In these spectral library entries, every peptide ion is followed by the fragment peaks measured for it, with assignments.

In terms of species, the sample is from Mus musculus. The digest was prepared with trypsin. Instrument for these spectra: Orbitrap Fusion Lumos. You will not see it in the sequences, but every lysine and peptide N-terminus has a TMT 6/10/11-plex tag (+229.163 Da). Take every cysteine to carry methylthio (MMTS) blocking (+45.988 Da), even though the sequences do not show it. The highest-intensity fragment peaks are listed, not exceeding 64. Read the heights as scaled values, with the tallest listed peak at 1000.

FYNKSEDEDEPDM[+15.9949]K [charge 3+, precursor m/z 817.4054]
110.071/64,
173.149/48,
176.159/68,
178.325/219,
188.159/43,
230.170/644 [cleaved tag],
241.082/48,
247.197/54,
248.181/178,
273.212/85,
301.243/43,
349.243/49 [a1],
376.276/233 [y1],
377.239/100 [b1],
416.211/111,
459.313/270 [y2-CH4SO],
506.304/45 [b4²⁺],
523.311/75 [y2],
538.246/163,
540.301/48 [b2],
549.821/46 [b5²⁺],
600.345/48,
614.342/83 [b6²⁺],
665.825/43,
671.392/196 [y4-CH4SO],
671.855/328 [b7²⁺],
679.822/43,
680.392/102,
719.418/197,
719.943/88,
728.422/158,
729.703/54,
730.346/62,
735.391/52 [y4],
735.706/49,
736.039/108,
744.343/95,
752.073/46,
753.379/42,
768.404/87,
782.426/44,
789.454/49,
790.068/60,
793.890/458 [b9²⁺],
796.071/1000 [parent-CH4SO³⁺],
800.434/147 [y5-CH4SO],
812.396/52,
820.084/53,
820.417/136,
831.415/43,
832.990/52,
833.491/143,
844.414/58,
858.411/166 [b10²⁺],
864.436/42 [y5],
915.458/56 [y6-CH4SO],
950.453/45,
964.450/205 [b12²⁺],
1005.488/42,
1036.476/63,
1044.502/76 [y7-CH4SO],
1079.022/74,
1106.035/48,
1114.540/142
Match confidence: 99%

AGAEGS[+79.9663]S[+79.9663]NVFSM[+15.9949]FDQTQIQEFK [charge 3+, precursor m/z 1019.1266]
120.081/351 [Imm-F],
178.326/161,
212.103/82 [int(QT-H2O)],
230.113/141 [int(QT)],
230.170/672 [cleaved tag],
235.075/151 [int(SM[+15.9949])],
244.093/93 [int(DQ)],
258.108/86 [int(QE)],
263.103/80 [int(FD)],
273.212/76 [a1],
301.207/121 [b1],
357.709/157,
358.229/117 [b2],
376.276/982 [y1],
382.143/104 [int(FSM[+15.9949])],
386.219/186,
386.271/82,
401.271/76 [a3],
410.138/90 [int(M[+15.9949]FD)],
420.214/108,
429.266/226 [b3],
434.211/302,
461.235/79,
469.748/122,
483.746/188,
497.170/85 [int(SM[+15.9949]FD)],
498.265/81,
512.262/175,
523.344/1000 [y2],
547.799/164,
558.308/443 [b4],
561.796/170,
615.330/224 [b5],
634.376/184 [y3-H2O],
635.331/140,
652.386/812 [y3],
669.841/136,
678.846/132,
679.347/171,
684.350/113 [b6-H3PO4],
714.409/118,
753.373/171,
762.434/154 [y4-H2O],
763.419/295 [y4-NH3],
771.431/236,
780.445/968 [y4],
781.437/303,
839.420/75,
867.415/356,
885.425/79,
893.528/625 [y5],
895.515/76,
938.487/310,
965.391/164 [b8-H3PO4],
966.483/434,
1004.561/142 [y6-NH3],
1021.586/296 [y6],
1036.465/117,
1064.459/217 [b9-H3PO4],
1085.557/163,
1113.551/351,
1122.633/196 [y7],
1162.437/104 [b9],
1211.526/101 [b10-H3PO4]
Match confidence: 99%

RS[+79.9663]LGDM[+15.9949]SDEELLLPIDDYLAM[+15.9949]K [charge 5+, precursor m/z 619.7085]
102.055/62 [Imm-E],
120.081/123,
136.076/194 [Imm-Y],
178.322/183,
183.149/325 [int(LP-CO)],
211.144/105 [int(LP)],
230.170/245 [cleaved tag],
297.678/64 [y3²⁺],
326.171/193 [int(PID)],
367.185/63,
376.276/373 [y1],
376.722/189,
394.124/63 [int(DDY)],
395.179/94,
419.705/90 [b5²⁺],
441.198/351 [int(PIDD)],
441.244/208,
455.293/59 [b2-H3PO4],
459.313/291 [y2-CH4SO],
505.765/344,
521.268/61,
523.311/277 [y2],
530.350/419 [y3-CH4SO],
545.262/61 [b8-H3PO4²⁺],
556.290/87,
556.804/72,
562.253/100,
570.286/492,
576.266/141,
594.252/240 [b8²⁺],
594.348/357 [y3],
602.334/81,
604.261/161 [int(PIDDY)],
642.306/77,
643.434/148 [y4-CH4SO],
655.847/144 [y9²⁺],
658.773/226 [b9²⁺],
674.306/244 [b10-H3PO4²⁺],
689.350/77,
691.295/204,
707.432/123 [y4],
709.297/119,
714.289/100 [b10-H2O²⁺],
717.346/93 [int(PIDDYL)],
723.294/1000 [b10²⁺],
730.847/151 [b11-H3PO4²⁺],
733.444/60,
734.447/145,
745.393/68,
747.837/113,
765.838/155,
779.836/519 [b11²⁺],
787.390/74 [b12-H3PO4²⁺],
806.497/69 [y5-CH4SO],
836.378/148 [b12²⁺],
838.401/86 [b5],
867.404/63,
953.554/68,
996.445/63,
1036.547/77 [y7-CH4SO],
1036.593/91,
1054.602/73,
1100.547/130 [y7],
1125.488/108
Match confidence: 95%
Other candidates: RSLGDM[+15.9949]S[+79.9663]DEELLLPIDDYLAM[+15.9949]K [5%]

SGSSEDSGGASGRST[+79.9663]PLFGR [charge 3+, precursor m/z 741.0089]
175.119/72 [y1],
178.323/95,
230.170/112 [cleaved tag],
232.140/55 [y2],
239.102/26,
317.202/29 [b1],
362.182/41 [y3-NH3],
376.276/67,
379.209/68 [y3],
459.704/26,
461.256/25 [b3],
497.220/30,
548.287/31 [b4],
572.319/35 [y5-NH3],
589.345/680 [y5],
591.366/33,
632.361/27,
651.339/58,
657.339/72,
662.403/25,
666.344/141 [y14-H3PO4²⁺],
672.383/25 [y6-H3PO4],
675.349/98,
677.330/63 [b5],
682.816/94 [b13²⁺],
692.342/33,
696.341/32,
698.345/298,
698.393/25,
702.345/369,
708.349/1000 [parent-H3PO4³⁺],
711.384/43,
712.334/34,
714.352/747,
715.334/45 [y14²⁺],
719.896/30,
726.332/40 [b14²⁺],
735.004/72 [parent-H2O³⁺],
743.343/63,
752.845/40,
753.853/47,
758.845/152,
759.413/30 [y7-H3PO4],
761.403/28,
762.858/24,
767.850/845 [b15-H3PO4²⁺],
792.357/282 [b6],
828.478/29,
858.920/24,
872.919/24 [b17-H3PO4²⁺],
879.389/33 [b7],
890.445/40,
900.499/111,
907.909/45,
936.410/28 [b8],
965.949/26,
968.450/29,
974.452/36,
974.957/64 [b19-H3PO4²⁺],
983.458/52,
992.472/36,
993.436/54 [b9],
993.966/33,
1064.470/42 [b10]
Match confidence: 98%

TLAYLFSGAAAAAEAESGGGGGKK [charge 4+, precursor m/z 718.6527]
120.081/394 [Imm-F],
136.076/40 [Imm-Y],
143.081/46 [int(AA)],
178.326/41,
201.087/61 [int(AE)],
214.118/49 [int(AAA)],
216.098/49 [int(SGA)],
217.097/42,
230.170/199 [cleaved tag],
272.124/56 [int(AAE)],
274.119/120,
287.135/47 [int(SGAA)],
358.172/41,
376.276/129 [y1],
396.247/201,
424.292/49 [y4²⁺],
444.302/40 [b2],
452.803/82 [y5²⁺],
463.308/42,
469.781/341,
481.314/144 [y6²⁺],
504.292/194,
505.241/45,
509.824/454 [y7²⁺],
513.297/72,
515.339/193 [b3],
532.803/619,
541.808/113,
553.340/511 [y8²⁺],
568.321/52,
577.326/371,
608.857/51 [y9-H2O²⁺],
612.845/185,
617.365/89,
617.862/521 [y9²⁺],
648.364/103,
653.380/589 [y10²⁺],
678.403/613 [b4],
683.351/62,
690.900/71,
699.382/40,
708.895/107 [y11-H2O²⁺],
747.942/48,
752.441/46,
753.420/760 [y12²⁺],
763.492/44 [a5],
779.934/54 [y13-H2O²⁺],
788.939/543 [y13²⁺],
791.487/1000 [b5],
824.457/357 [y14²⁺],
859.975/183 [y15²⁺],
924.005/65 [y17²⁺],
938.555/277 [b6],
961.620/50 [y6],
967.520/50 [y18²⁺],
1007.576/42 [b7-H2O],
1018.641/64 [y7],
1025.587/81 [b7],
1064.598/40 [b8-H2O],
1082.609/89 [b8],
1105.672/84 [y8],
1153.645/100 [b9],
1224.682/45 [b10],
1348.708/39
Match confidence: 99%